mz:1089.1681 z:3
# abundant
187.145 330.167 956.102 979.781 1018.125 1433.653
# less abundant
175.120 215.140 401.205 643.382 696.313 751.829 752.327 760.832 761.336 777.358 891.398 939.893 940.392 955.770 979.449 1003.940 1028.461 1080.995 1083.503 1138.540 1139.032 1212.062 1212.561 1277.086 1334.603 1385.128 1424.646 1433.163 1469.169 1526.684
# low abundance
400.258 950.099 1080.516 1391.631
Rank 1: TLDAPTDEFVGLKGGEDEPHEHNPMMGWR
Conf.: 99%
Modified residues: none
Molecular formula: C141H209N39O47S2
Error: +6.7 ppm
Bond coverage: 13 of 28
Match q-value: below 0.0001
Protein match: Phosphoenolpyruvate synthase (ppsA, Q6LY97)
Order not fixed by the main ion series: T1-L2, P5-E8, F9-L12, G14-D17, P19-E21, P24-M26, G27-W28
What each peak is: y1 175.120 | y6 777.358 | y7 891.398 | y8 1028.461 | y11 2+ 696.313 | y12 2+ 760.832 | y16 2+ 939.893 | y17 2+ 1003.940 | y21 2+ 1212.062 | y26 3+ 979.449 | b2 215.140 | b3 330.167 | b4 401.205 | b26 2+ 1424.646 | y12-H2O 2+ 751.829 | y12-NH3 2+ 752.327 | a2 187.145 | y12 2+ isotope 761.336 | y16 2+ isotope 940.392 | y21 2+ isotope 1212.561

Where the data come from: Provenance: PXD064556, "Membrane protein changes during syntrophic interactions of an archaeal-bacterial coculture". Organisms in this study: Nitratidesulfovibrio vulgaris str. Hildenborough and Methanococcus maripaludis S2. Experimental condition: material: whole cells; medium: CCMA medium, anaerobic, 37 °C; time: stationary phase. The peptides result from digestion with trypsin. Spectra were recorded on Orbitrap Exploris 480 using HCD fragmentation.